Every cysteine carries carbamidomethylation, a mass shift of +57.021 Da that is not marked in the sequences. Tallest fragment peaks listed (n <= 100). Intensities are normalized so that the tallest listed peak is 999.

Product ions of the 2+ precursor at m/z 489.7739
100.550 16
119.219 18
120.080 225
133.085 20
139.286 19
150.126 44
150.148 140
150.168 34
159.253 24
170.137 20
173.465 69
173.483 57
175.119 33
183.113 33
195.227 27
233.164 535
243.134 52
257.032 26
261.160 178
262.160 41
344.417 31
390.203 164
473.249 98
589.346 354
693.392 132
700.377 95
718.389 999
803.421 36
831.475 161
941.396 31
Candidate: FLEVPAFR
Probability correct: 99%
Modifications: none
Precursor mass error: -0.2 ppm
Explained intensity: 78%
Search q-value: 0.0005
Protein match: Nuclear export receptor Crm1 (crm1, B6K0G5)
Species: Schizosaccharomyces japonicus
Stretches of unproven order: V4-F7
Ion assignments: {"120.08": "immonium F", "175.12": "y1", "233.16": "a2", "243.13": "LE internal", "261.16": "b2", "390.20": "b3", "473.25": "y4-17", "589.35": "y5", "700.38": "y6-18", "718.39": "y6", "831.48": "y7"}

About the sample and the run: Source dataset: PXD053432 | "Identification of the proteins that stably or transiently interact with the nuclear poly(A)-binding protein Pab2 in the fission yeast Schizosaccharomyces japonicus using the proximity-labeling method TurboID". Species sampled: Schizosaccharomyces japonicus. The protease used was trypsin. The spectra come from Orbitrap Fusion, and fragmentation was by HCD.